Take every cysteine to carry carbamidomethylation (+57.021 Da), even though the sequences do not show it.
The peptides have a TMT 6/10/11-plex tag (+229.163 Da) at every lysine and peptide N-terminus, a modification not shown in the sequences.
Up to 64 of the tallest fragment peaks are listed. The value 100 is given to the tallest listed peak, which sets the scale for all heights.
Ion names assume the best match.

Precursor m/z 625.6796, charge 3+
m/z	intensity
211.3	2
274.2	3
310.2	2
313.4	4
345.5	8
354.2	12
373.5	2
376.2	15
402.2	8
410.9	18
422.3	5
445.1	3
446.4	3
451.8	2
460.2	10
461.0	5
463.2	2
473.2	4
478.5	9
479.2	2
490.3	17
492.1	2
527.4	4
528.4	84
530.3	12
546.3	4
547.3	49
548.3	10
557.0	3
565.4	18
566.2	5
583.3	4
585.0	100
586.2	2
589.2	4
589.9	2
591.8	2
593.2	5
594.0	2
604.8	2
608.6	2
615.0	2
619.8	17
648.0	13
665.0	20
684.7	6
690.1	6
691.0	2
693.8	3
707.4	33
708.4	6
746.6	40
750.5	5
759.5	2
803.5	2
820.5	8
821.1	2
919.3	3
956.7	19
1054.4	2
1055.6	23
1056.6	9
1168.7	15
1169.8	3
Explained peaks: 376.2 y1 | 490.3 y2 | 547.3 y3 | 274.2 y3(2+) | 707.4 y4 | 354.2 y4(2+) | 820.5 y5 | 410.9 y5(2+) | 460.2 y6(2+) | 565.4 y8(2+) | 746.6 b4 | 478.5 b6(2+) | 1055.6 b7 | 528.4 b7(2+) | 1168.7 b8 | 585.0 b8(2+) | 665.0 b9(2+) | 750.5 b11(2+) | 530.3 y3-17 | 619.8 prec-18(3+) | 548.3 y3 iso1 | 708.4 y4 iso1 | 1056.6 b7 iso1 | 1169.8 b8 iso1
Match: CENIPIVLCGNK
Probability correct: 0.99
Not ruled out: none
Modifications: only the fixed ones; Molecular formula: C75[13C]8H141N19[15N]2O23S2; Mass error: +0.5 ppm; Share of listed intensity explained: 77%; Bonds covered: 7 of 11; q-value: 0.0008; Source protein: GTP-binding nuclear protein Ran (RAN, P62826); Location: 112-123; Order taken from the database: C1-I4, P5-I6

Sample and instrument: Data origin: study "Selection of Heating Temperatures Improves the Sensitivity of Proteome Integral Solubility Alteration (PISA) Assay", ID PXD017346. Organism of origin: Homo sapiens. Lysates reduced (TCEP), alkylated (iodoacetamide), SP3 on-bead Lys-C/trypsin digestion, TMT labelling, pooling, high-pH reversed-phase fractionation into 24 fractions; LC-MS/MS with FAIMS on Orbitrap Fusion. The sample: material: cell line lysate. Protein cleavage by trypsin. Instrument: Orbitrap Fusion (fragmentation by CID). Fragment m/z values are accurate only to about 0.5.